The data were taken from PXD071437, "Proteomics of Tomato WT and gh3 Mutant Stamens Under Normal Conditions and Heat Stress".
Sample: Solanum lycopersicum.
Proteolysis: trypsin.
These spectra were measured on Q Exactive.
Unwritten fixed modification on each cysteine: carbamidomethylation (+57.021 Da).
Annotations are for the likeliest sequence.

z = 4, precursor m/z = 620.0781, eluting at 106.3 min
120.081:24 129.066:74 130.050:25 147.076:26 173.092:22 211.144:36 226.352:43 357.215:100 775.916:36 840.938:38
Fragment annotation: Imm-F at 120.081 | b2 at 129.066 | y1-NH3 at 130.050 | y1 at 147.076 | internal TA at 173.092 | internal PL at 211.144 | y3 at 357.215 | y13 2+ at 775.916
Assignment: GAEAALTAIEMASLFEHHLKPLQ (0.60); other (0.40)
Precursor neutral mass: 2476.283 Da